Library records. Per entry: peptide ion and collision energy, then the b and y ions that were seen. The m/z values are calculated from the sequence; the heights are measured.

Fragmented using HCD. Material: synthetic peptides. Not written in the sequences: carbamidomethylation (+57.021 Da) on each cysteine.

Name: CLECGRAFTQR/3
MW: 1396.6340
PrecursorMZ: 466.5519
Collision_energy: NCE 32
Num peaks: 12
175.119 172 y1
274.122 47 b2
303.178 19 y2
403.165 17 b3
404.225 47 y3
418.230 98 y7^2
498.246 352 y8^2
551.294 34 y4
562.767 999 y9^2
619.309 349 y10^2
622.331 64 y5
835.453 6 y7

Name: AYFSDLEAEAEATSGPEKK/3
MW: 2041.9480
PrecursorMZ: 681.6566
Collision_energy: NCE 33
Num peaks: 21
147.113 620 y1
235.108 999 b2
275.208 134 y2
409.224 159 y8^2
501.303 121 y4
558.325 273 y5
573.786 84 y11^2
609.304 205 y12^2
673.825 262 y13^2
730.367 285 y14^2
746.404 395 y7
787.881 212 y15^2
817.441 435 y8
831.397 620 y16^2
904.931 452 y17^2
946.484 338 y9
1017.521 540 y10
1026.442 136 b9
1146.564 328 y11
1217.601 464 y12
1346.643 288 y13

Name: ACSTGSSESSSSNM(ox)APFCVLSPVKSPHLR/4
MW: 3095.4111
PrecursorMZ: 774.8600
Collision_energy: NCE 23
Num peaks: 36
175.119 17 y1
232.075 307 b2
319.107 62 b3
420.155 56 b4
467.285 29 y8^2
477.176 25 b5
510.801 42 y9^2
522.315 17 y4
546.305 215 y14^3
564.208 41 b6
569.984 59 y15^3
609.347 17 y5
616.877 14 y11^2
618.995 71 y16^3
651.240 26 b7
657.010 93 y17^3
686.020 82 y18^3
744.042 54 y20^3
773.052 87 y21^3
780.283 67 b8
816.067 34 y22^3
818.953 999 y14^2
845.077 44 y23^3
854.472 415 y15^2
867.315 35 b9
874.088 49 y24^3
893.095 55 y25^3
926.778 49 y26^3
954.347 18 b10
955.788 132 y27^3
985.011 130 y17^2
1028.527 88 y18^2
1072.043 51 y19^2
1115.559 40 y20^2
1159.075 25 y21^2
1242.454 25 b13

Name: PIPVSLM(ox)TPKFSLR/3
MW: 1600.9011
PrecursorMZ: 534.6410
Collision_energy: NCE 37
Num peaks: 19
175.119 186 y1
211.144 333 b2
288.203 32 y2
374.229 76 y6^2
375.235 99 y3
424.753 55 y7^2
498.271 157 y8^2
522.303 172 y4
554.813 130 y9^2
598.329 863 y10^2
647.863 254 y11^2
650.398 79 y5
696.389 331 y12^2
747.451 999 y6
848.499 518 y7
995.534 225 y8
1108.618 72 y9
1195.650 234 y10
1294.719 30 y11

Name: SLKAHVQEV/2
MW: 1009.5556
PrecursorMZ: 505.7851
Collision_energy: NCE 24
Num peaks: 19
118.086 50 y1
201.123 138 b2
247.129 116 y2
318.695 20 b6^2
329.218 20 b3
375.187 140 y3
382.724 251 b7^2
400.255 44 b4
405.727 169 y7^2
447.246 999 b8^2
462.269 45 y8^2
474.256 74 y4
537.314 159 b5
611.315 60 y5
636.383 279 b6
682.352 131 y6
764.441 292 b7
810.447 271 y7
893.484 49 b8

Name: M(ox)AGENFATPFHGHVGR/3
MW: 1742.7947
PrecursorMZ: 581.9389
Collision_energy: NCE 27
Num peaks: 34
175.119 35 y1
219.080 506 b2
232.140 64 y2
234.638 5 y4^2
263.148 10 y5^2
276.101 89 b3
331.209 44 y3
331.678 163 y6^2
405.144 116 b4
405.212 29 y7^2
453.738 649 y8^2
468.268 62 y4
504.262 393 y9^2
519.187 62 b5
525.289 277 y5
539.781 408 y10^2
610.264 10 b11^2
613.315 366 y11^2
638.774 5 b12^2
662.348 158 y6
666.255 63 b6
670.336 456 y12^2
707.304 4 b13^2
734.858 171 y13^2
737.292 25 b7
763.368 999 y14^2
798.887 285 y15^2
809.417 48 y7
838.340 21 b8
906.469 412 y8
1007.517 95 y9
1078.554 56 y10
1082.461 6 b10
1225.623 6 y11

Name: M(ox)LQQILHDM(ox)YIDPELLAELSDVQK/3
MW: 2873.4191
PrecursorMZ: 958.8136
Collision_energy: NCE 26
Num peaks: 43
147.113 77 y1
261.127 96 b2
275.171 94 y2
374.240 95 y3
389.185 128 b3
489.267 240 y4
498.253 47 b8^2
517.244 77 b4
571.770 431 b9^2
576.299 354 y5
630.328 107 b5
653.302 414 b10^2
671.367 658 y12^2
689.383 290 y6
709.844 117 b11^2
728.880 45 y13^2
743.412 57 b6
767.357 659 b12^2
815.884 44 b13^2
818.425 500 y7
880.405 447 b14^2
889.463 999 y8
936.947 319 b15^2
993.489 161 b16^2
995.498 32 b8
1002.547 662 y9
1029.008 93 b17^2
1066.514 37 y18^2
1093.529 73 b18^2
1115.631 252 y10
1123.057 54 y19^2
1142.533 119 b9
1179.599 36 y20^2
1193.587 11 b20^2
1244.673 101 y11
1305.597 172 b10
1307.657 56 y22^2
1341.726 673 y12
1418.681 387 b11
1456.753 426 y13
1533.708 563 b12
1569.837 43 y14
1872.887 17 b15